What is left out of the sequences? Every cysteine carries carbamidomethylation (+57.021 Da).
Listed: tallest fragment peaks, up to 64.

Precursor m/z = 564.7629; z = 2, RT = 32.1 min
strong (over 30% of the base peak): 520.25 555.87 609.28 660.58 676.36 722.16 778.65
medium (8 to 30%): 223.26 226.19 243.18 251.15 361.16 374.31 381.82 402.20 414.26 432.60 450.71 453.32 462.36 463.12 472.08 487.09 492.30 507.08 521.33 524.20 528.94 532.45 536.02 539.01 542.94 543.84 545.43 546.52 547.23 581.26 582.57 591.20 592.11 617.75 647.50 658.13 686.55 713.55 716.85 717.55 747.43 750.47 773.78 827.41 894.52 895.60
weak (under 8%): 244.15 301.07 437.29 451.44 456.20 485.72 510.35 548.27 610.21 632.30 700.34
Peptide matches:
  SM[Oxidation]FAGVPTM[Oxidation]R [0.60]
  SM[Oxidation]FAGVP[Oxidation]TMR [0.30]
The peaks do not settle the modification site.
Measured neutral mass: 1127.511 Da
Fragment annotation, taking the likeliest candidate:
* 520.25 = y4
* 676.36 = y6
* 747.43 = y7
* 374.31 = y7++
* 894.52 = y8
* 453.32 = b4
* 510.35 = b5
* 609.28 = b6
* 301.07 = y5-H2O++
* 591.20 = b6-H2O
* 555.87 = precursor-H2O++
* 521.33 = y4 isotope
* 592.11 = b6-H2O isotope
* 610.21 = b6 isotope

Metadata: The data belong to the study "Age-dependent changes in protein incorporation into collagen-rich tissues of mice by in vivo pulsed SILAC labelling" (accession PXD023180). Material from Mus musculus was analysed. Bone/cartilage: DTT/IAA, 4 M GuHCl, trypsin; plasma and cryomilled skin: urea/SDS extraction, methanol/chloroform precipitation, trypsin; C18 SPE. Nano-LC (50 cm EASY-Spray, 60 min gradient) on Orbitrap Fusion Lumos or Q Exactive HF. Sample details: treatment: pulsed SILAC heavy lysine diet. Peptides were produced with trypsin as the protease. Fragmentation mode: CID. The fragment scans are low resolution (about ±0.5 m/z).